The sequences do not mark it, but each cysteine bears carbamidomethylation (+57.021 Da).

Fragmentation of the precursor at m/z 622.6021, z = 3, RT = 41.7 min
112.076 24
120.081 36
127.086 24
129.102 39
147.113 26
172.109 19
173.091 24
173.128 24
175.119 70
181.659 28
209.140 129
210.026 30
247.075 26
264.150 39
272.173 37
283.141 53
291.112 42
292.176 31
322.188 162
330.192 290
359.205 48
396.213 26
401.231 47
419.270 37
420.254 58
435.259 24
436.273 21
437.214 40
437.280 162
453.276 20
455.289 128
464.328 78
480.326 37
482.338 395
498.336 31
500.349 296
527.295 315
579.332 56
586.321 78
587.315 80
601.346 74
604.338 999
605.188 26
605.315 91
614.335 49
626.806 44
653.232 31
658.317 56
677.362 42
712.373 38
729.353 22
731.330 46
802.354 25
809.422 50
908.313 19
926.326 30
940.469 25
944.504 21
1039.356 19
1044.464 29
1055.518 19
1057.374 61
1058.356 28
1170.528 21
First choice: MDGTPGHDDMPGQPAPSR (prob. 99%)
Modified residues: none
Formula: C75H116N24O28S2
Precursor mass error: +0.7 ppm
Cleavages seen: 9 of 17
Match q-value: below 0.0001
Protein match: Probable O-methyltransferase Rv1220c (Rv1220c, P9WJZ7)
Location: 1-18
Measured neutral mass: 1864.784 Da
Order not shown by the fragments: M1-D2, G3-T4, P5-H7, G12-Q13, P14-A15, P16-S17
What each peak is:
y5	527.30
y1	175.12
b10	1057.37
y8	809.42
y3	359.21
y14^2	731.33
y5^2	264.15
y7	712.37
b9	926.33
b2	247.08
y8-H2O^2	396.21
y9	940.47
y11	1170.53
b10-H2O	1039.36
b9-H2O	908.31

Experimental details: The sample under study is from Mycobacterium tuberculosis H37Rv. The study uses induction of the ribosome-stalling toxin VapC4 in Mycobacterium tuberculosis to find newly synthesized proteins and help annotate open reading frames. A vapC4 expression plasmid was induced (or not) with anhydrotetracycline in a parental strain and a vapBC4 deletion strain, and nascent proteins were labelled and enriched. Digestion was done with trypsin. Spectrometer: Orbitrap Eclipse.